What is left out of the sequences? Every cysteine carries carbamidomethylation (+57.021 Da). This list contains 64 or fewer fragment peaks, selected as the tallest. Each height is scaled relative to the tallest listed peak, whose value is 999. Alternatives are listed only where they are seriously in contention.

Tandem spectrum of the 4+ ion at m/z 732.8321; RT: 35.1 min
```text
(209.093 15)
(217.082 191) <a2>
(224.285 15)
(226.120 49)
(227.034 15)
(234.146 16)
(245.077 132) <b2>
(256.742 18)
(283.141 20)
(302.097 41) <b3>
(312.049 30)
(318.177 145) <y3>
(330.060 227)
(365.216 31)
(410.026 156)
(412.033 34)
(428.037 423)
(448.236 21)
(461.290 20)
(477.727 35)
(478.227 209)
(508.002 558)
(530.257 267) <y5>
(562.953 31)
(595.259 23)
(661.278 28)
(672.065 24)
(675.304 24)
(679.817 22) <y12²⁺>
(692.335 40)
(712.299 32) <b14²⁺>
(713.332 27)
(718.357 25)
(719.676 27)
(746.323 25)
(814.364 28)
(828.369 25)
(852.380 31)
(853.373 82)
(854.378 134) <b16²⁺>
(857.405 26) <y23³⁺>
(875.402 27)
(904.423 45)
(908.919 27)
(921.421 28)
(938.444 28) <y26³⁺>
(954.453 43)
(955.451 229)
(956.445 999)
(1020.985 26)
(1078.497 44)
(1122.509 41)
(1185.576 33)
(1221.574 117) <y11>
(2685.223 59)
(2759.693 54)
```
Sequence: DEGGPGHRPQYGDGFHSAYVRDPDGNK - 90%
Modified residues: none
Theoretical neutral mass: 2927.2971 Da
Error: +0.7 ppm
Explained intensity: 22%
Precursor neutral mass: 2927.299 Da

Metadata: Phosphopeptide enrichment by HAMMOC; proteomics LC-MS/MS processed with MaxQuant. Proteins were digested with trypsin.